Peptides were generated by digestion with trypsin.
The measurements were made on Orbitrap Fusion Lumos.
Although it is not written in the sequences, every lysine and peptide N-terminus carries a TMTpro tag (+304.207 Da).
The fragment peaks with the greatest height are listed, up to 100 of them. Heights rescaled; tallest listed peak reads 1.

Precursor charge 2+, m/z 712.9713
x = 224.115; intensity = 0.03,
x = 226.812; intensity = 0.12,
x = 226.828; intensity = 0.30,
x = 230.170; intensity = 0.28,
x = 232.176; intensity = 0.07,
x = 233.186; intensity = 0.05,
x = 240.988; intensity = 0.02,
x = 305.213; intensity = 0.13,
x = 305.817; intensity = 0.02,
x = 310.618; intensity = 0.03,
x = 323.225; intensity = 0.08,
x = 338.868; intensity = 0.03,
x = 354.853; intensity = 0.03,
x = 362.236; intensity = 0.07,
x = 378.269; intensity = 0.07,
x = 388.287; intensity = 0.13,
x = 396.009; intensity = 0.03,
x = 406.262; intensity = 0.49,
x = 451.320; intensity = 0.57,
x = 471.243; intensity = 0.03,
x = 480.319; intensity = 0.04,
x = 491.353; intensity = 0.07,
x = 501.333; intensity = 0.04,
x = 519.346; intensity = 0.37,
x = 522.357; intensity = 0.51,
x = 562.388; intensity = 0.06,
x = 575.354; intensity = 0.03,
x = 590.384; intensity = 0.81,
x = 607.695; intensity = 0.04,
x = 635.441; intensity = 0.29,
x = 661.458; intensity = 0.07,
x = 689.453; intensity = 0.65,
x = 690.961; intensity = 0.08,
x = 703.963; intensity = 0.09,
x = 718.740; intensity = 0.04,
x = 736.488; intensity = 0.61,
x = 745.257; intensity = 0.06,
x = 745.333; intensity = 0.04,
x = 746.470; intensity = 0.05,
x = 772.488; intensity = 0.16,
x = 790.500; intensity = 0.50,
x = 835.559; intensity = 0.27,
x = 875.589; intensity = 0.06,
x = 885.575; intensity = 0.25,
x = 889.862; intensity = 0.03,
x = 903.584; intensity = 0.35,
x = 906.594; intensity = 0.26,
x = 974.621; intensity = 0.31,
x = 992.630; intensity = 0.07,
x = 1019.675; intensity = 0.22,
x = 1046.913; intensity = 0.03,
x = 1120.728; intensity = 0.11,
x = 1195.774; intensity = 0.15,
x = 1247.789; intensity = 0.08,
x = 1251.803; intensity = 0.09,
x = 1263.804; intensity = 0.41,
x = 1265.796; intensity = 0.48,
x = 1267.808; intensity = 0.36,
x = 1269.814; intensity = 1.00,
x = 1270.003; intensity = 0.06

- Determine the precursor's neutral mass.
  The neutral mass is 1423.928 Da, from (m/z − 1.00728) × 2.

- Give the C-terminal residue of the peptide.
  Lysine (K).

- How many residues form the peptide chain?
  8 residues long.

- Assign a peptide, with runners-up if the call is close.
  1. TLAVTLAK - 0.99

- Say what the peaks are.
  305.213 is cleaved tag, 378.269 is a1, 406.262 is b1, 451.320 is y1, 491.353 is a2, 501.333 is b2-H2O, 519.346 is b2, 522.357 is y2, 562.388 is a3, 590.384 is b3, 635.441 is y3, 661.458 is a4, 689.453 is b4, 703.963 is p-H2O++, 736.488 is y4, 772.488 is b5-H2O, 790.500 is b5, 835.559 is y5, 875.589 is a6, 885.575 is b6-H2O, 903.584 is b6, 906.594 is y6, 974.621 is b7, 1019.675 is y7

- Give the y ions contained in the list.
  y1, y2, y3, y4, y5, y6 and y7.

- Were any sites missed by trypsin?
  No missed sites.